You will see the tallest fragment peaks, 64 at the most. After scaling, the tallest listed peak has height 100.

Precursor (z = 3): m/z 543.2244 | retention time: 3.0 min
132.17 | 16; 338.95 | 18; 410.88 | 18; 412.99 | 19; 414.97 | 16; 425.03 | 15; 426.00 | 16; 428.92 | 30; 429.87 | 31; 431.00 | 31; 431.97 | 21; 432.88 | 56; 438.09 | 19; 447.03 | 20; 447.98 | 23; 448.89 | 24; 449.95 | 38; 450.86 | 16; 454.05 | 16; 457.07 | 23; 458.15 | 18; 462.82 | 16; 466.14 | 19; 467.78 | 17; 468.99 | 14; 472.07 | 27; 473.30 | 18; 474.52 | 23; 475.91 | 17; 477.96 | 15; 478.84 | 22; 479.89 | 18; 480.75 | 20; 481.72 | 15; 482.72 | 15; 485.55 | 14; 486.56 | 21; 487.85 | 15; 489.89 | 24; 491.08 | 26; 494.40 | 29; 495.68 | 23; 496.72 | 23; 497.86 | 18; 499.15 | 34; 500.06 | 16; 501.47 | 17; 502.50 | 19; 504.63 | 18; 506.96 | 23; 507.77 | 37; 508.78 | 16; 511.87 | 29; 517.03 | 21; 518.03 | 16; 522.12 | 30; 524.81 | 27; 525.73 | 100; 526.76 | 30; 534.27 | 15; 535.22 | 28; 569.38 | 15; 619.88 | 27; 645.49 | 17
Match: NC[Carbamidomethyl]DTSHYM[Oxidation]ENKGR
Assignment confidence: 0.90
Other possibilities: nothing close
Formula: C63H98N22O25S2
Theoretical neutral mass: 1626.6515 Da
Matched intensity: 10%
Bond coverage: 3 of 12
Protein: D-amino acid dehydrogenase (dadA, P0A6J7)
Protein positions: 95-107
Protein's organism: Escherichia coli
Order not fixed by the main ion series: N1-D3, H6-R13
Peak identities: [(491.08, "b4"), (525.73, "y8^2"), (619.88, "y10^2")]

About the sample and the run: Sample: Escherichia coli. Sample conditions: material: cell pellet; medium: Mueller-Hinton II broth; time: overnight culture. The protease here was trypsin. Measured on Orbitrap Fusion Lumos (HCD). Fragment m/z values are accurate only to about 0.5.